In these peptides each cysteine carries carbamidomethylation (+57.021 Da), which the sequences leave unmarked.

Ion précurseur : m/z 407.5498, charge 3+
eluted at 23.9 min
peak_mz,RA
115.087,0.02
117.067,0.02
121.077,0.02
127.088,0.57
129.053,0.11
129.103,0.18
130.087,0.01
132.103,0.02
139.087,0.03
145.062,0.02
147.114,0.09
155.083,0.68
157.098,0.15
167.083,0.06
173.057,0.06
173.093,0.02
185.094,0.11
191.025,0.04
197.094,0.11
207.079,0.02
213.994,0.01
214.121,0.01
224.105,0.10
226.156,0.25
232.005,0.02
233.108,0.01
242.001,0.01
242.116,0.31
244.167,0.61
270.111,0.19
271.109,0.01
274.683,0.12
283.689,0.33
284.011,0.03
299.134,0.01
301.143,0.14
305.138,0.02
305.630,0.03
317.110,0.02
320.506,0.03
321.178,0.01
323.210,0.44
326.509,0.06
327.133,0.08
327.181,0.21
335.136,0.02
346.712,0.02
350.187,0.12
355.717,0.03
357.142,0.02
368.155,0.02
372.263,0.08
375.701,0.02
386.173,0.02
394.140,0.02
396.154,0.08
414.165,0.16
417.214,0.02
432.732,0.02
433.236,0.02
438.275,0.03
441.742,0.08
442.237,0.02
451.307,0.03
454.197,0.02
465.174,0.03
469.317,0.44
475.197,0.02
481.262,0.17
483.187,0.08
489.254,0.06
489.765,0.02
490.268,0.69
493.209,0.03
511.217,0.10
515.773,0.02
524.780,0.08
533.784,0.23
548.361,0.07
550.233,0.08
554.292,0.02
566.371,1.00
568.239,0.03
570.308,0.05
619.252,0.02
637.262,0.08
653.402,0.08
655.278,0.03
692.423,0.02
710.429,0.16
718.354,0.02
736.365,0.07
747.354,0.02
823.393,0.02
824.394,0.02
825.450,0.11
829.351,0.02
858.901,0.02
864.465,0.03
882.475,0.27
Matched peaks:
y1 +K 147.11
y2 +P 244.17
y3 +K 372.26
y4 +P 469.32
y5 +P 566.37
y5 2+ 283.69
y6 +S 653.40
y7 +G 710.43
y7 2+ 355.72
y8 +D 825.45
y9 +G 882.48
y9 2+ 441.74
y10 2+ +P 490.27
y10 3+ 327.18
y11 2+ +S 533.78
b2 +GP 155.08
b3 +S 242.12
b6 +PGD 511.22
b7 +G 568.24
b8 +S 655.28
y1-H2O 129.10
y1-NH3 130.09
y2-H2O 226.16
y4-H2O 451.31
y7-H2O 2+ 346.71
y9-H2O 864.47
y9-H2O 2+ 432.73
y10-H2O 2+ 481.26
y11-H2O 2+ 524.78
b3-H2O 224.11
b6-H2O 493.21
b7-H2O 550.23
b8-H2O 637.26
a2 127.09
a3 214.12
internal-GS-CO 117.07
internal-GS 145.06
internal-PS-CO 157.10
internal-PS-H2O 167.08
internal-GD 173.06
internal-PS 185.09
internal-PGD 270.11
internal-GDGS 317.11
internal-PPK 323.21
internal-PGDG 327.13
internal-SPGD 357.14
internal-PGDGS 414.17
internal-PSPGD 454.20
y9-H2O 2+ iso1 433.24
Shortlist: {"GPSPGDGSPPKPK": 0.99}
Mass error: +6.4 ppm | Bond coverage: 11 of 12 | Source protein: Rho GTPase-activating protein 17 (ARHGAP17, Q68EM7) | Residues: 568-580 | Species: Homo sapiens | Stretches of unproven order: G1-P2

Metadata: Source organism: Homo sapiens. Fragmentation technique: HCD.